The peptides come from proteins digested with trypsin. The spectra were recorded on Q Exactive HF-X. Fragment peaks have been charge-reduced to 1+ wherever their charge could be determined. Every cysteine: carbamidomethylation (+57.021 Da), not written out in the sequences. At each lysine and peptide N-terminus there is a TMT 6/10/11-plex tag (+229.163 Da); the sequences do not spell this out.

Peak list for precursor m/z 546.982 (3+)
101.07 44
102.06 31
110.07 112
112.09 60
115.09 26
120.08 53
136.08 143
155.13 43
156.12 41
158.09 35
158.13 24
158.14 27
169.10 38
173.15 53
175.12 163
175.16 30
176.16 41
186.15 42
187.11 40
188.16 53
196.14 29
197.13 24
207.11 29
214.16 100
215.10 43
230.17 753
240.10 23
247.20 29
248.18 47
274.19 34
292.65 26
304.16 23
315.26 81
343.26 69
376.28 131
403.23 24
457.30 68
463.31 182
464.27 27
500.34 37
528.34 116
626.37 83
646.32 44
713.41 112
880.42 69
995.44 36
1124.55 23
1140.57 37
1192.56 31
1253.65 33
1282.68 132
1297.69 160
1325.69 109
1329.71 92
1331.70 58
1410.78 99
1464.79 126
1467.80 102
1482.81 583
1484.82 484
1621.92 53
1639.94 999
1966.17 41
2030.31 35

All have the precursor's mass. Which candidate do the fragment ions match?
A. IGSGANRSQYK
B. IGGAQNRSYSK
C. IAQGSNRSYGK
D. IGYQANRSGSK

B = IGGAQNRSYSK.

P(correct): 99%
Labelled peaks:
intact tag 230.17
y2+ 463.31
imm. Y 136.08
y1+ 376.28
b4+ 528.34
y4+ 713.41
y3+ 626.37
a1+ 315.26
b1+ 343.26
b3+ 457.30
imm. R-NH3 112.09
imm. Q 101.07
a4+ 500.34